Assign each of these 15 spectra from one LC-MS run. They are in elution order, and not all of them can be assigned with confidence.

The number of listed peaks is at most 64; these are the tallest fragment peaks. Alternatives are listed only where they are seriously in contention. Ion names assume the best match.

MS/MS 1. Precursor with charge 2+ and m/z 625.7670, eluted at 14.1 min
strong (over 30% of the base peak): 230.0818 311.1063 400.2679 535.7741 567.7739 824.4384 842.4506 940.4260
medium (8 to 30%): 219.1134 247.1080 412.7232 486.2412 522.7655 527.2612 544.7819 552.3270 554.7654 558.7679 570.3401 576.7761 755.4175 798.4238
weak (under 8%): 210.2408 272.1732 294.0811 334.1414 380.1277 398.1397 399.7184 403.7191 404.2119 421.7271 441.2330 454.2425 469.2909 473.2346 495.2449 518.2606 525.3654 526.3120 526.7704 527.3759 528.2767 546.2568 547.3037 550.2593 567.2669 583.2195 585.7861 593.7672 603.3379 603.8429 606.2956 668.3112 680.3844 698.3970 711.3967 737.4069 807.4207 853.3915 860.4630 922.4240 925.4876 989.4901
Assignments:
mz,ion
842.4506,y8-H3PO4
400.2679,y3
311.1063,b2
940.4260,y8
576.7761,precursor-H3PO4²⁺
247.1080,b2-CH4SO
755.4175,y7-H3PO4
570.3401,y5-H3PO4
495.2449,y9-H3PO4²⁺
853.3915,y7
334.1414,b3-CH4SO
469.2909,y4-H3PO4
593.7672,precursor-CH4SO²⁺
398.1397,b3
922.4240,y8-H2O
698.3970,y6-H3PO4
583.2195,b5
380.1277,b3-H2O
668.3112,y5
989.4901,y9-H3PO4
421.7271,y8-H3PO4²⁺
567.2669,y4
Leading candidate: YM[+15.9949]SGQTS[+79.9663]PRK
Probability correct: 0.99
Runners-up: none
Modified residues: oxidation on M2 and phosphorylation on S7
Molecular formula: C48H80N15O20PS
Calculated mass: 1249.5162 Da
Bonds covered: 5 of 9
Stretches of unproven order: Y1-M2, G4-Q5, P8-K10

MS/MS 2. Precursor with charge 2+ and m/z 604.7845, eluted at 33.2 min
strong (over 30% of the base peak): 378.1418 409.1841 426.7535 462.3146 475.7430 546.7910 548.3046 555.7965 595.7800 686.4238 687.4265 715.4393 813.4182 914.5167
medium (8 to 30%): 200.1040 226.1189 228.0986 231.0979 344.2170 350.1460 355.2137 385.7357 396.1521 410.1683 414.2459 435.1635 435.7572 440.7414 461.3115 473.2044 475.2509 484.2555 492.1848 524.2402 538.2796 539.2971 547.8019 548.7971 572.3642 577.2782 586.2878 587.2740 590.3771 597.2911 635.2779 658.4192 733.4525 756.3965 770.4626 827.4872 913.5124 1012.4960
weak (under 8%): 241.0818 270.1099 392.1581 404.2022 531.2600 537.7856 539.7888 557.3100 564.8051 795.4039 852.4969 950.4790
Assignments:
mz,ion
813.4182,y7
595.7800,precursor-H2O²⁺
555.7965,precursor-H3PO4²⁺
378.1418,b3-H2O
396.1521,b3
756.3965,y6
435.1635,b4-H2O
Leading candidate: T[+79.9663]LTGHLPMMK
Probability correct: 0.60
Runners-up: none

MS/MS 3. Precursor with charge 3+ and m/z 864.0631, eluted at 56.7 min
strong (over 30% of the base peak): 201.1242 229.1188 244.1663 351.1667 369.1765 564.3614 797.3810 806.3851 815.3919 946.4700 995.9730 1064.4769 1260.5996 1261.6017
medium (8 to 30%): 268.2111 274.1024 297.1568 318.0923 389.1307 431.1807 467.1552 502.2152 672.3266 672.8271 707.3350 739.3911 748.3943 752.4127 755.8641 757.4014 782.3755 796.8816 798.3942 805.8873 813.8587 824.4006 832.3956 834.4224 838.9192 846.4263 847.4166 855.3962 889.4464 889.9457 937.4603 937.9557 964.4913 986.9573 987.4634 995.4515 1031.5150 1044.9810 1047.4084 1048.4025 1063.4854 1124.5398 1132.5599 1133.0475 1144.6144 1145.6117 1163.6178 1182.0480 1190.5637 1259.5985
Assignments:
mz,ion
229.1188,b2
244.1663,y2
946.4700,y8-H2O
201.1242,a2
389.1307,int DSDA
964.4913,y8
1132.5599,y10-H3PO4
752.4127,y6
274.1024,int SDA
889.9457,y16-H3PO4²⁺ isotope
995.4515,y17²⁺
502.2152,b5
431.1807,b4
782.3755,y14-H3PO4²⁺
318.0923,int DSD
889.4464,y16-H3PO4²⁺
1044.9810,y18²⁺
838.9192,y15-H3PO4²⁺
1031.5150,y19-H3PO4²⁺
Leading candidate: LDSDAVNTIESQSVS[+79.9663]PDHNKEPK
Probability correct: 0.80
Runners-up: LDSDAVNTIESQS[+79.9663]VSPDHNKEPK 0.10; LDSDAVNTIES[+79.9663]QSVSPDHNKEPK 0.05

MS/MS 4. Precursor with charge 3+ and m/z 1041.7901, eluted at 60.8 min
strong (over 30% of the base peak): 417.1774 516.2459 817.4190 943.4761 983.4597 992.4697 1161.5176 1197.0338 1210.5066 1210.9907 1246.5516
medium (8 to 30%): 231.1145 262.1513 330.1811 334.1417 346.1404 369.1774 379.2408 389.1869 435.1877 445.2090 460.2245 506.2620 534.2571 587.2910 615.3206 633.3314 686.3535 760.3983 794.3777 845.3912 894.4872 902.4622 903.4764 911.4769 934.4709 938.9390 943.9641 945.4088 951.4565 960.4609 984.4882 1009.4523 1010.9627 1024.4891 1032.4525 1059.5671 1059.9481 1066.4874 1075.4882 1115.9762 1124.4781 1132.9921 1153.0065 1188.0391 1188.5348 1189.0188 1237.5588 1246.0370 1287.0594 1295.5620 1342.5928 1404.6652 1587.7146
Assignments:
mz,ion
1246.5516,y27-H3PO4²⁺
1161.5176,y25-H3PO4²⁺
1197.0338,y26-H3PO4²⁺
417.1774,b4-H2O
516.2459,b5-H2O
817.4190,y9
1210.5066,y25²⁺
1295.5620,y27²⁺
435.1877,b4
1246.0370,y26²⁺
534.2571,b5
1075.4882,y23-H3PO4²⁺
760.3983,y8
1010.9627,y22-H3PO4²⁺
1132.9921,y24-H3PO4²⁺
1059.5671,y11
633.3314,b6
615.3206,b6-H2O
334.1417,b3
1124.4781,y23²⁺
1059.9481,y22²⁺
506.2620,a5
1287.0594,y27-NH3²⁺
794.3777,y17-H3PO4²⁺
1404.6652,y14
686.3535,b7-H2O
1587.7146,y17-H3PO4
938.9390,y20-H3PO4²⁺
262.1513,y2
1115.9762,y23-NH3²⁺
Leading candidate: ADFTVVAGDEGSSTTGGS[+79.9663]SEENKGPSGSAVSR
Probability correct: 0.55
Runners-up: ADFTVVAGDEGSSTTGGSS[+79.9663]EENKGPSGSAVSR 0.20

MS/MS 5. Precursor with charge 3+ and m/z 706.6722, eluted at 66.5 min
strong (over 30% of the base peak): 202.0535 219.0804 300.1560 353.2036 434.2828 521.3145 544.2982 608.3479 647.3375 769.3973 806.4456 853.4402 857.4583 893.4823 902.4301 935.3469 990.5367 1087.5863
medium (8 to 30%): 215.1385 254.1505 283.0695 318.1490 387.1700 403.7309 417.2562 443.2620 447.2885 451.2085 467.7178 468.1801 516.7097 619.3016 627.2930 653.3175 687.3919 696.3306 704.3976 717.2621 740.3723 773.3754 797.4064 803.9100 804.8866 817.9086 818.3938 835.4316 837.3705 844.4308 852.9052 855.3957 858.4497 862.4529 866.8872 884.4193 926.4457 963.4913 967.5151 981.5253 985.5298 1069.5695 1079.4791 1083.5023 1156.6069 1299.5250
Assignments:
mz,ion
300.1560,b3
443.2620,y5
1079.4791,y11
Leading candidate: LGELTM[+15.9949]QLHPVADSS[+79.9663]PAGAK
Probability correct: 0.35
Runners-up: LGELTM[+15.9949]QLHPVADS[+79.9663]SPAGAK 0.25

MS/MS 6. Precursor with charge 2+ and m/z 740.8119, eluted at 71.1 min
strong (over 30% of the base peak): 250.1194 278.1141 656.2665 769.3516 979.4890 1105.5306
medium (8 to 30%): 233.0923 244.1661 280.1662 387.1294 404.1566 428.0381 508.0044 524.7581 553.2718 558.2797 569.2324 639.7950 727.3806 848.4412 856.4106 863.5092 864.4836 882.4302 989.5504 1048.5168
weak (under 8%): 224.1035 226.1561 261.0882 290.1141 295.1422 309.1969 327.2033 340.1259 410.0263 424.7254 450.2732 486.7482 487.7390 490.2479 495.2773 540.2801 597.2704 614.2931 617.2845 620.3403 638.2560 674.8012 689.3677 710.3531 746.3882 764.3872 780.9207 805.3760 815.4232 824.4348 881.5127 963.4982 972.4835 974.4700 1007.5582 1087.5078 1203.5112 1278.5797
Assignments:
mz,ion
250.1194,a2
656.2665,y6
1105.5306,y11-H3PO4
979.4890,y9
278.1141,b2
769.3516,y7
244.1661,y2
553.2718,y11-H3PO4²⁺
404.1566,b4-H3PO4
524.7581,y10-H3PO4²⁺
569.2324,y5
882.4302,y8
1048.5168,y10-H3PO4
727.3806,b7-H3PO4
614.2931,b6-H3PO4
881.5127,y9-H3PO4
1203.5112,y11
638.2560,y6-H2O
490.2479,y9²⁺
226.1561,y2-H2O
327.2033,y3-H3PO4
261.0882,b2-NH3
Leading candidate: NYGS[+79.9663]PLISGST[+79.9663]PK
Probability correct: 0.90
Runners-up: NYGS[+79.9663]PLISGS[+79.9663]TPK 0.05
Modified residues: phosphorylation on S4 and phosphorylation on T11
Molecular formula: C58H95N15O26P2
Calculated mass: 1479.6048 Da
Bonds covered: 7 of 12
Stretches of unproven order: N1-Y2, G3-S4, G9-T11, P12-K13

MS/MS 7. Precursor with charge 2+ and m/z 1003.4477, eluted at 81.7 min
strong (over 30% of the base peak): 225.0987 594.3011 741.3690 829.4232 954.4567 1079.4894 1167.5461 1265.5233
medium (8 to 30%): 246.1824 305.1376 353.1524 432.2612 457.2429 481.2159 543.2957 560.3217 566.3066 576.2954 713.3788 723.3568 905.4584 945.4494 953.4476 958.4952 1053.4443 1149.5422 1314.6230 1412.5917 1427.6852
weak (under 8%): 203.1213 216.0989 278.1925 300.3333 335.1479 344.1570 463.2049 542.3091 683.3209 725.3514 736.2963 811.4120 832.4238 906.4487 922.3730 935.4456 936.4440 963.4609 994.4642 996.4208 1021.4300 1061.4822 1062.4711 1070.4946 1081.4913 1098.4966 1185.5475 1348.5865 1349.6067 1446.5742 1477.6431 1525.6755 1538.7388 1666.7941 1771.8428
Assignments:
mz,ion
741.3690,b6
1167.5461,y11-H3PO4
829.4232,y7
594.3011,b5
954.4567,precursor-H3PO4²⁺
225.0987,b2
1265.5233,y11
1079.4894,b10-H3PO4
481.2159,b4
1314.6230,y12-H3PO4
560.3217,y4
713.3788,a6
723.3568,b6-H2O
953.4476,b8
566.3066,a5
1412.5917,y12
432.2612,y3
246.1824,y2
576.2954,b5-H2O
1053.4443,y9
457.2429,int SQQL
543.2957,y4-NH3
683.3209,int PGDQWV
1348.5865,b13-H3PO4
335.1479,b3-H2O
542.3091,y4-H2O
1525.6755,y13
344.1570,int SQQ
1070.4946,y10-H3PO4
811.4120,y7-H2O
216.0989,int SQ
1446.5742,b13
935.4456,b8-H2O
996.4208,y8
463.2049,b4-H2O
Leading candidate: HSQQLFPDGS[+79.9663]PGDQWVK
Probability correct: 0.99
Runners-up: none
Modified residues: phosphorylation on S10
Molecular formula: C86H125N24O30P
Calculated mass: 2004.8731 Da
Bonds covered: 10 of 16
Stretches of unproven order: H1-S2, P7-D8, P11-D13, V16-K17

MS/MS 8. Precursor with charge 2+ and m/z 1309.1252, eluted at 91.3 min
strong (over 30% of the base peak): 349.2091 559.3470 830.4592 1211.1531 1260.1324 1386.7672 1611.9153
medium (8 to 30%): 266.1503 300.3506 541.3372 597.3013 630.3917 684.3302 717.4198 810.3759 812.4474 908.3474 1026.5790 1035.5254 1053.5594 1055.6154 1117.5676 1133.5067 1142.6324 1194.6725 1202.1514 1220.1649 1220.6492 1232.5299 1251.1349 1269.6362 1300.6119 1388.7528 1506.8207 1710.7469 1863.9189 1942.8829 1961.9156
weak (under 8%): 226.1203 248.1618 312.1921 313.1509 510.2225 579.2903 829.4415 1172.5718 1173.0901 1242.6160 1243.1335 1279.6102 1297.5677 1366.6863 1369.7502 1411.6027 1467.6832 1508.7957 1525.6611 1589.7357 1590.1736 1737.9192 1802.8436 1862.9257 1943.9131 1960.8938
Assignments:
mz,ion
1260.1324,precursor-H3PO4²⁺
559.3470,y5
1386.7672,y13
1611.9153,y15
349.2091,y3
1055.6154,y10
717.4198,y7
630.3917,y6
908.3474,b10-H3PO4
1133.5067,b12-H3PO4
597.3013,b7-H3PO4
1142.6324,y11
684.3302,b8-H3PO4
541.3372,y5-H2O
1300.6119,precursor-NH3²⁺
1117.5676,y22-NH3²⁺
226.1203,int PQ
313.1509,int SPQ
1369.7502,y13-NH3
1802.8436,b18-H3PO4
312.1921,int PIT
248.1618,y2
Leading candidate: T[+79.9663]GQAGSLSGS[+79.9663]PKPFSPQLSAPITTK
Probability correct: 0.65
Runners-up: TGQAGSLS[+79.9663]GS[+79.9663]PKPFSPQLSAPITTK 0.15; TGQAGS[+79.9663]LSGS[+79.9663]PKPFSPQLSAPITTK 0.05

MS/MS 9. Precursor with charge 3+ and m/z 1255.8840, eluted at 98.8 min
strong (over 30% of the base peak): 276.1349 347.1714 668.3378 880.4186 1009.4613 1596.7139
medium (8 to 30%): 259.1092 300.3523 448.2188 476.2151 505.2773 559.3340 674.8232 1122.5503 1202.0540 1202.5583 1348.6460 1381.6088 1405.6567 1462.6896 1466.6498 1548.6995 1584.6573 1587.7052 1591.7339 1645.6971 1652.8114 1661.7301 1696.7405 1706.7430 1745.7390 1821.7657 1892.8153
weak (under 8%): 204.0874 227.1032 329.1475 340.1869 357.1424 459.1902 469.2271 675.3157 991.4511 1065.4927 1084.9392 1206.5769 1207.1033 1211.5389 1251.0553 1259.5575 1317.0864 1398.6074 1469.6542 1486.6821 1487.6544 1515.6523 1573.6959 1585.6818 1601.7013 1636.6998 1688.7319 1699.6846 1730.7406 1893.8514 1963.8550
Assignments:
mz,ion
880.4186,y8
276.1349,b2
1596.7139,y30-H3PO4²⁺
347.1714,b3
668.3378,y6
1009.4613,y9
1645.6971,y30²⁺
1348.6460,y12
1462.6896,y14
476.2151,b4
1706.7430,y16
1122.5503,y10
1591.7339,y15
1696.7405,b32-H3PO4²⁺
1202.5583,y23-H3PO4²⁺ isotope
1405.6567,y13
259.1092,b2-NH3
505.2773,y5
1466.6498,y28-H3PO4²⁺
448.2188,a4
1892.8153,y18
1745.7390,b32²⁺
1821.7657,y17
1381.6088,y26-H3PO4²⁺
674.8232,y12²⁺
1202.0540,y23-H3PO4²⁺
1251.0553,y23²⁺
459.1902,b4-NH3
1963.8550,y19
1688.7319,y16-H2O
329.1475,int QAE
1259.5575,y24-H3PO4²⁺
1515.6523,y28²⁺
1636.6998,y30-H2O²⁺
1573.6959,y15-H2O
469.2271,int PELE
340.1869,int PEL
227.1032,int EP
1317.0864,y25-H3PO4²⁺
991.4511,y9-H2O
Leading candidate: FQAEPYGLEDDTRS[+79.9663]LAADDEGGPELEPDYGTATR
Probability correct: 0.60
Runners-up: FQAEPYGLEDDT[+79.9663]RSLAADDEGGPELEPDYGTATR 0.35

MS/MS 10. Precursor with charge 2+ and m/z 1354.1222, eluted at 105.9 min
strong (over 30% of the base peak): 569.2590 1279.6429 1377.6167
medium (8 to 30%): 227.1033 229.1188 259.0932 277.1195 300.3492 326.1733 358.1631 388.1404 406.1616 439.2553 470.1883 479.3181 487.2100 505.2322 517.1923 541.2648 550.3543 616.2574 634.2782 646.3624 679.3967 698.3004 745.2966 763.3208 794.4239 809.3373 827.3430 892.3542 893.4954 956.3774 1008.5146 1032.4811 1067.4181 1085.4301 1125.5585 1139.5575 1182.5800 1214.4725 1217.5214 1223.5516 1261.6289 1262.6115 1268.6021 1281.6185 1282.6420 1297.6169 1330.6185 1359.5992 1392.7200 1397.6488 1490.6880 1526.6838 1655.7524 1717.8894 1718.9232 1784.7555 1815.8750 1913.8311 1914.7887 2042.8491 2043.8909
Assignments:
mz,ion
1377.6167,y13
1279.6429,y13-H3PO4
646.3624,y6
892.3542,b7
406.1616,b3
1717.8894,y17-H3PO4
634.2782,b5
1217.5214,b10
1125.5585,y11-H3PO4
1392.7200,y14-H3PO4
259.0932,int EE
1815.8750,y17
1223.5516,y11
1359.5992,y13-H2O
763.3208,b6
1330.6185,b11
326.1733,int PEV
745.2966,b6-H2O
277.1195,b2
616.2574,b5-H2O
229.1188,int EV
227.1033,int EP
1182.5800,y12-H3PO4
505.2322,b4
1490.6880,y14
487.2100,b4-H2O
439.2553,int PEVI
358.1631,int EEV
Leading candidate: FEEVEEEPEVIPGPPSES[+79.9663]PGMLTK
Probability correct: 0.80
Runners-up: FEEVEEEPEVIPGPPS[+79.9663]ESPGMLTK 0.10

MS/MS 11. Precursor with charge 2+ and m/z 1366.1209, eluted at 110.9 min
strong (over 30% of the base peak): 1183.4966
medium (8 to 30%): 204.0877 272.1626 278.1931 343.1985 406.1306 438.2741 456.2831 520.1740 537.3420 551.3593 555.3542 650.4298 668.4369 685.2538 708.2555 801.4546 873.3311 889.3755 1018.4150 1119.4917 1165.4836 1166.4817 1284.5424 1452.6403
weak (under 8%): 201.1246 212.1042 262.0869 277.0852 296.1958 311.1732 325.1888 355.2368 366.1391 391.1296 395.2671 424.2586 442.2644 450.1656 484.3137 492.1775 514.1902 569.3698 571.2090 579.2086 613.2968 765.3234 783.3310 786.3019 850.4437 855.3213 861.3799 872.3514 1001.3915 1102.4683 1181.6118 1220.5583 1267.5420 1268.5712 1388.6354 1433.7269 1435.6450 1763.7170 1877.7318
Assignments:
mz,ion
1183.4966,y10
555.3542,b6
537.3420,b6-H2O
1452.6403,y13
668.4369,b7
1166.4817,y10-NH3
343.1985,int TVAA
650.4298,b7-H2O
1284.5424,y11
873.3311,y7
1165.4836,y10-H2O
685.2538,y5
406.1306,int M[+15.9949]EE
520.1740,int NM[+15.9949]EE
272.1626,int TVA
201.1246,int VT
786.3019,y6
484.3137,b5
571.2090,y4
1181.6118,b12-H3PO4
296.1958,b3-H2O
391.1296,int NM[+15.9949]E
277.0852,int M[+15.9949]E
212.1042,int NP
395.2671,b4-H2O
450.1656,int STNM[+15.9949]
311.1732,int PNV
262.0869,int NM[+15.9949]
492.1775,int TNM[+15.9949]E
855.3213,y7-H2O
1388.6354,y13-CH4SO
355.2368,int VAAI
613.2968,int PNVSTN
Leading candidate: IVTVAAISQDS[+79.9663]NPATPNVSTNM[+15.9949]EEF
Probability correct: 0.85
Runners-up: IVTVAAIS[+79.9663]QDSNPATPNVSTNM[+15.9949]EEF 0.05
Modified residues: phosphorylation on S11 and oxidation on M22
Molecular formula: C112H180N29O46PS
Calculated mass: 2730.2096 Da
Bonds covered: 10 of 24
Stretches of unproven order: I1-A5, S8-N12, P13-A14, P16-V18, M22-F25

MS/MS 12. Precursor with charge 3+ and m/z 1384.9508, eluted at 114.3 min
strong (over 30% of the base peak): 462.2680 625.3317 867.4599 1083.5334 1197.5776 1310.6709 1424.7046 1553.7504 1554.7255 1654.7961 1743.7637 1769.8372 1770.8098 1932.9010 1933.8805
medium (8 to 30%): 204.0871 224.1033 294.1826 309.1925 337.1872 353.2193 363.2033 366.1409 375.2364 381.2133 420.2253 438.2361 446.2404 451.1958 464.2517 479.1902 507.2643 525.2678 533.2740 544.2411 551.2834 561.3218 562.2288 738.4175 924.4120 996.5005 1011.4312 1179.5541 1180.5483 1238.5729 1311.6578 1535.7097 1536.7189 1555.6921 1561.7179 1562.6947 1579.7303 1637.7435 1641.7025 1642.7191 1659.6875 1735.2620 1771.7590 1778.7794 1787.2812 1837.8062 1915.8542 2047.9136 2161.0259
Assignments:
mz,ion
1197.5776,y10
625.3317,y5
1424.7046,y12
1083.5334,y9
1654.7961,y14
1310.6709,y11
462.2680,y4
1769.8372,y15
1743.7637,y31²⁺
1932.9010,y16
1553.7504,y13
1933.8805,y35-H2O²⁺
867.4599,y7
738.4175,y6
2047.9136,y17
996.5005,y8
1787.2812,y32²⁺
1735.2620,y31-NH3²⁺
1536.7189,y13-NH3
1238.5729,y21²⁺
1837.8062,y33²⁺
381.2133,b4-H3PO4
375.2364,y3
1659.6875,b16-H2O
1778.7794,y32-NH3²⁺
479.1902,b4
1579.7303,b16-H3PO4
544.2411,int PSMLD
1180.5483,y10-NH3
562.2288,b5-H2O
451.1958,a4
1915.8542,y16-NH3
Leading candidate: TS[+79.9663]PLTSPTNC[+57.0215]SHGGLSPSMLDYDTENLNSEEIYSSLR
Probability correct: 0.95
Runners-up: none
Modified residues: phosphorylation on S2 and carbamidomethylation on C10
Molecular formula: C170H267N46O69PS2
Calculated mass: 4151.7977 Da
Bonds covered: 19 of 36
Stretches of unproven order: T1-L4, P7-S16, P17-L20, S35-R37

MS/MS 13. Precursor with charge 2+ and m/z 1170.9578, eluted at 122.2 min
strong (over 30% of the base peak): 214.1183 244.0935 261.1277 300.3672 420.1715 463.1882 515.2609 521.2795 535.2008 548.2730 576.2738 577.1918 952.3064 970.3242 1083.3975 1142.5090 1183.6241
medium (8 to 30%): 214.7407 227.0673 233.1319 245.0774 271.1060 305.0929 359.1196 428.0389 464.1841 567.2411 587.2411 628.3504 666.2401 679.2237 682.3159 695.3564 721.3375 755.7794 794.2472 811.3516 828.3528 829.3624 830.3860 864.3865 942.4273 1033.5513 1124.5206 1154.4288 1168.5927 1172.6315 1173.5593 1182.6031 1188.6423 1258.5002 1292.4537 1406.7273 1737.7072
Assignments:
mz,ion
463.1882,b4
970.3242,y9
420.1715,y4
261.1277,b2
548.2730,a5
576.2738,b5
1083.3975,y10
535.2008,y5
952.3064,y9-H2O
233.1319,a2
359.1196,int DQD
1258.5002,b11
1154.4288,y11
666.2401,y6
305.0929,int GC[+57.0215]S
Leading candidate: M[+15.9949]ISDISS[+79.9663]DIEALGC[+57.0215]SMDQDSA
Probability correct: 0.55
Runners-up: M[+15.9949]ISDIS[+79.9663]SDIEALGC[+57.0215]SMDQDSA 0.30

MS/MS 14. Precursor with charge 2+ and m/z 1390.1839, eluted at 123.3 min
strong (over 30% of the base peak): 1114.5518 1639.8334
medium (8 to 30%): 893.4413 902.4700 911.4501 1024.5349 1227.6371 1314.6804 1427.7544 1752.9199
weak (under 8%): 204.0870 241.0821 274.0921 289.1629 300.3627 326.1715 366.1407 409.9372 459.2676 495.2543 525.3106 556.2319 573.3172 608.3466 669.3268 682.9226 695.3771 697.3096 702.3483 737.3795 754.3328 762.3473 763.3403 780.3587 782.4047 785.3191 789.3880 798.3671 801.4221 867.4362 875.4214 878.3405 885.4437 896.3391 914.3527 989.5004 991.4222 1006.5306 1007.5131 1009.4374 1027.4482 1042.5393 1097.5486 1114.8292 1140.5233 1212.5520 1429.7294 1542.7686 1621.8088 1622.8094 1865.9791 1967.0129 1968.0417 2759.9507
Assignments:
mz,ion
1639.8334,y16
1114.5518,y11
1752.9199,y17
1314.6804,y13
1427.7544,y14
1227.6371,y12
902.4700,y9
1622.8094,y16-NH3
789.3880,y8
896.3391,b8-H2O
289.1629,y3
1621.8088,y16-H2O
1542.7686,y15
573.3172,y6
1027.4482,b9
1009.4374,b9-H2O
459.2676,y5
702.3483,y7
914.3527,b8
1042.5393,b10-H3PO4
885.4437,y9-NH3
326.1715,int LPD
1140.5233,b10
Leading candidate: EISS[+79.9663]TSQTLLPDLSLPDLSENGLGGR
Probability correct: 0.30
Runners-up: EISSTS[+79.9663]QTLLPDLSLPDLSENGLGGR 0.30; EIS[+79.9663]STSQTLLPDLSLPDLSENGLGGR 0.25; EISST[+79.9663]SQTLLPDLSLPDLSENGLGGR 0.15

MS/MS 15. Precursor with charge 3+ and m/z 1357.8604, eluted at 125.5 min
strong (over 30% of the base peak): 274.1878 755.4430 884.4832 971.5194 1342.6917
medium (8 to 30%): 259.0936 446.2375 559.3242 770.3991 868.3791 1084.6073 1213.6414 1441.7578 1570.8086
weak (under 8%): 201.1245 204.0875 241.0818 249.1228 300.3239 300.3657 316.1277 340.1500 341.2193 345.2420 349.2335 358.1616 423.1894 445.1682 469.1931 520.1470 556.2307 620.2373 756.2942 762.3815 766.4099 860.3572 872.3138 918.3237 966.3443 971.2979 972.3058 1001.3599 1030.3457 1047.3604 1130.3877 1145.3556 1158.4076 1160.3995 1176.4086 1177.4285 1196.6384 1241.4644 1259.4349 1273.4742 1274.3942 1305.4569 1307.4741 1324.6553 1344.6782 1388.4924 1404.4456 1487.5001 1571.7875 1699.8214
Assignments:
mz,ion
755.4430,y7
971.5194,y9
274.1878,y2
1342.6917,y12
884.4832,y8
1084.6073,y10
1213.6414,y11
446.2375,y4
559.3242,y5
1441.7578,y13
259.0936,int EE
1570.8086,y14
1176.4086,b11-H3PO4
358.1616,int EEV
1305.4569,b12-H3PO4
340.1500,int EEV-H2O
1145.3556,b10
1699.8214,y15
620.2373,b6
918.3237,b9-H3PO4
241.0818,int EE-H2O
1047.3604,b10-H3PO4
1274.3942,b11
316.1277,int WE
201.1245,int LS
1196.6384,y11-NH3
Leading candidate: GATM[+15.9949]NEDS[+79.9663]NEEEEES[+79.9663]ENDWEEVEELSEPVLGDVR
Probability correct: 0.95
Runners-up: GAT[+79.9663]M[+15.9949]NEDSNEEEEES[+79.9663]ENDWEEVEELSEPVLGDVR 0.05
Modified residues: oxidation on M4, phosphorylation on S8 and phosphorylation on S15
Molecular formula: C158H241N41O79P2S
Calculated mass: 4070.5297 Da
Bonds covered: 15 of 33
Stretches of unproven order: G1-E6, D7-E10, E12-W19, P28-V29, G31-D32, V33-R34

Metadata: The specimen is from Homo sapiens. Conditions of this sample: strain: Jurkat (CD22BBz CAR clone) co-incubated with NALM6; material: cells; time: 15 min co-incubation; extract: phosphopeptides (TiO2 and Fe-NTA enrichment); fraction: high pH fraction 11. Digest: trypsin. The spectra come from Q Exactive HF-X, and fragmentation was by HCD.